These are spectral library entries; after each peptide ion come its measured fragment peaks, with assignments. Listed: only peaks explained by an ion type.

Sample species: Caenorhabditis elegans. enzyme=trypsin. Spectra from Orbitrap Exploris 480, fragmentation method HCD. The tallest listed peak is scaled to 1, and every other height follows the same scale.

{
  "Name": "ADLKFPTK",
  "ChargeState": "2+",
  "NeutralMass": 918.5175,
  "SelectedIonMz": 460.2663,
  "mzs": [848.478,773.417,755.400,733.456,672.367,620.374,602.365,575.316,557.305,547.321,504.281,492.279,474.268,451.258,428.246,424.746,415.742,410.242,389.253,367.233,358.225,357.214,345.212,327.202,310.691,302.180,300.155,276.170,248.159,245.128,242.185,230.149,199.107,187.071,159.076,147.112,130.086,129.102,120.080],
  "intensities": [0.10,0.04,0.02,0.22,0.02,0.33,0.03,0.19,0.06,0.02,0.03,0.46,0.08,0.06,0.04,0.25,0.02,0.02,0.03,0.41,0.03,0.01,0.43,0.06,0.06,0.02,0.02,0.02,0.12,0.05,0.13,0.07,0.03,0.21,0.17,0.34,0.19,1.00,0.15],
  "ion": ["y7","b7","b7-H2O","y6","b6","y5","y5-H2O","b5","b5-H2O","a5","internal DLKF","y4","y4-H2O","precursor-H2O²⁺","b4","y7²⁺","y7-H2O²⁺","b4-H2O","internal LKF","y6²⁺","y6-H2O²⁺","internal DLK","y3","y3-H2O","y5²⁺","y5-NH3²⁺","b3","internal KF","y2","internal FP","internal LK","y2-H2O","internal PT","b2","a2","y1","y1-NH3","y1-H2O","imm(F)"]
}
Confidence: 0.99

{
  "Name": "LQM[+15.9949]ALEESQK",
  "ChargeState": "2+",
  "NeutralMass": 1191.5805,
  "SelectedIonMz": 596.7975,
  "mzs": [951.436,887.444,804.405,733.367,620.288,540.252,531.252,491.247,460.216,389.185,362.202,242.149,225.123,147.112,130.086,129.102],
  "intensities": [0.88,0.52,0.45,0.29,0.30,0.13,0.32,0.26,0.11,0.19,0.27,1.00,0.42,0.34,0.15,0.37],
  "ion": ["y8","y8-CH4SO","y7","y6","y5","y9²⁺","y9-H2O²⁺","y4","b4","b3","y3","b2","b2-NH3","y1","y1-NH3","y1-H2O"]
}
Confidence: 0.99